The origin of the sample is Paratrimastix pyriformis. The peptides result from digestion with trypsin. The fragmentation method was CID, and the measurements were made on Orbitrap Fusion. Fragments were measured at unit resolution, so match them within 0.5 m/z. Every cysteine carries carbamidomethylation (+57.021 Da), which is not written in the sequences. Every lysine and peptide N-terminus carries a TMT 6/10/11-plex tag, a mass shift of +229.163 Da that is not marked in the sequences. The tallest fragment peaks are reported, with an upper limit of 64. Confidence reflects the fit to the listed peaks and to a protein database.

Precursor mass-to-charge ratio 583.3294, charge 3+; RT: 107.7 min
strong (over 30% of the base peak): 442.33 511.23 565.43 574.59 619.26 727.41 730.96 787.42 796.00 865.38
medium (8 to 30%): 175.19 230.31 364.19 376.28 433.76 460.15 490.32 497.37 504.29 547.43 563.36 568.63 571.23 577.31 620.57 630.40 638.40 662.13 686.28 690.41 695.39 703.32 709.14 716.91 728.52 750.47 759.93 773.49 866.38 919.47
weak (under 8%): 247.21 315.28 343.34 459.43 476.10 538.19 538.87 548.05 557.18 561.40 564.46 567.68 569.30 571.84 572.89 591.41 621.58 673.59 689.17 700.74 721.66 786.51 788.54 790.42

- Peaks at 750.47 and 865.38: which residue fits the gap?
  Peak-to-peak difference 114.91; matches aspartate (D), residue mass 115.03.

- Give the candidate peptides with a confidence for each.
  {"IFEMDRPGLTALR": "confident"}

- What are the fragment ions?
  175.19: y1
460.15: y4
630.40: y6
727.41: y7
364.19: y7 2+
442.33: y8 2+
565.43: y10 2+
703.32: y12 2+
343.34: b1
490.32: b2
619.26: b3
750.47: b4
865.38: b5
511.23: b6 2+
695.39: b10 2+
730.96: b11 2+
787.42: b12 2+
315.28: a1
591.41: a3
577.31: p-H2O 3+
728.52: y7 iso1
866.38: b5 iso1

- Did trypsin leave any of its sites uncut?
  Missed cleavages: none.

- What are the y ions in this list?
  y1, y4, y6, y7, y8, y10 and y12.